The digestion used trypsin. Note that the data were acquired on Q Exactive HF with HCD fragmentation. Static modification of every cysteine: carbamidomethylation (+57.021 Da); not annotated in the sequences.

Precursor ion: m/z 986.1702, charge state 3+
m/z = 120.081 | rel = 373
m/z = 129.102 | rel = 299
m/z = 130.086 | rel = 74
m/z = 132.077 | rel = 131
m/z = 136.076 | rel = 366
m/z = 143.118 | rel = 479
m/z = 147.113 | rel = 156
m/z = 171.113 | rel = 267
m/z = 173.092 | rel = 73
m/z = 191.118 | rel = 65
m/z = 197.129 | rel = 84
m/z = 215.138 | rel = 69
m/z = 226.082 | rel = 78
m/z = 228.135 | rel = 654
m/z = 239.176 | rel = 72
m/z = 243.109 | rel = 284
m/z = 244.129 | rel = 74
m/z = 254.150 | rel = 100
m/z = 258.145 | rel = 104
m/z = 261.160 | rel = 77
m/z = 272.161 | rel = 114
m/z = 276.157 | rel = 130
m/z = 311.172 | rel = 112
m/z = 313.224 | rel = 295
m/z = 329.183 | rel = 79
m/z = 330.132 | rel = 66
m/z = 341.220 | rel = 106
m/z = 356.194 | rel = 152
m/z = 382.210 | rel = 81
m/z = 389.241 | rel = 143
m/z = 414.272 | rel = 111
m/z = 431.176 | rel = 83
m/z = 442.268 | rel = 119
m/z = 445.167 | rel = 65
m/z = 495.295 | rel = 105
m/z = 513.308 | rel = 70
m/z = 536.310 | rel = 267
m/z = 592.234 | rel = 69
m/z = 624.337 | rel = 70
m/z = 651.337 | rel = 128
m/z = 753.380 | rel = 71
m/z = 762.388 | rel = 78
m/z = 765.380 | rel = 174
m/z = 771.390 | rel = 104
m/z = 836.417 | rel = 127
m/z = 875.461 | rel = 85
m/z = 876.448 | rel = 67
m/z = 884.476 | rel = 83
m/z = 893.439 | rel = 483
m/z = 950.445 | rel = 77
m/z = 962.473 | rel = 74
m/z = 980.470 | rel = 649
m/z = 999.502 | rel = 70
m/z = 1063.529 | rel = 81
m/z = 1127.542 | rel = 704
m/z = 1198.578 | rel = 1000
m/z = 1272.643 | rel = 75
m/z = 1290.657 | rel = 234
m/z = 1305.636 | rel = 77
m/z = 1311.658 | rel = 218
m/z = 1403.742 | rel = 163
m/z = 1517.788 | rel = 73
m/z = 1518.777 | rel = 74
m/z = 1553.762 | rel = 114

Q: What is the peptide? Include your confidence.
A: {"GIGLTAEEIDKYINQIAFSGANDFLEK": "99%"}

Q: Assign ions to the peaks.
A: 120.081 = immonium F | 129.102 = y1-H2O | 130.086 = y1-NH3 | 136.076 = immonium Y | 143.118 = a2 | 147.113 = y1 | 171.113 = b2 | 173.092 = int TA | 197.129 = int LT-H2O | 215.138 = int LT | 228.135 = b3 | 243.109 = int NQ | 244.129 = int DK | 254.150 = int GLT-H2O | 258.145 = y2-H2O | 261.160 = int FL | 272.161 = int GLT | 276.157 = y2 | 313.224 = a4 | 330.132 = int AEE | 341.220 = b4 | 356.194 = int INQ | 389.241 = y3 | 414.272 = a5 | 431.176 = int TAEE | 442.268 = b5 | 495.295 = b6-H2O | 513.308 = b6 | 536.310 = y4 | 624.337 = b7-H2O | 651.337 = y5 | 753.380 = b8-H2O | 765.380 = y6 | 771.390 = b8 | 836.417 = y7 | 884.476 = b9 | 893.439 = y8 | 980.470 = y9 | 999.502 = b10 | 1127.542 = y10 | 1198.578 = y11 | 1272.643 = b12-H2O | 1290.657 = b12 | 1311.658 = y12 | 1403.742 = b13 | 1517.788 = b14 | 1553.762 = y14

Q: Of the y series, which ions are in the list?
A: y1, y2, y3, y4, y5, y6, y7, y8, y9, y10, y11, y12 and y14.

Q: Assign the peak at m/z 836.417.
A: The peak at m/z 836.417 is the ion y7, which here means the last 7 residues (ANDFLEK), charge 1+.

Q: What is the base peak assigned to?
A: The peak at m/z 1198.578 is assigned to y11, which represents the last 11 residues (AFSGANDFLEK), charge 1+.

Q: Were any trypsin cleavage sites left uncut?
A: Cleavage was missed after K11, for a total of 1.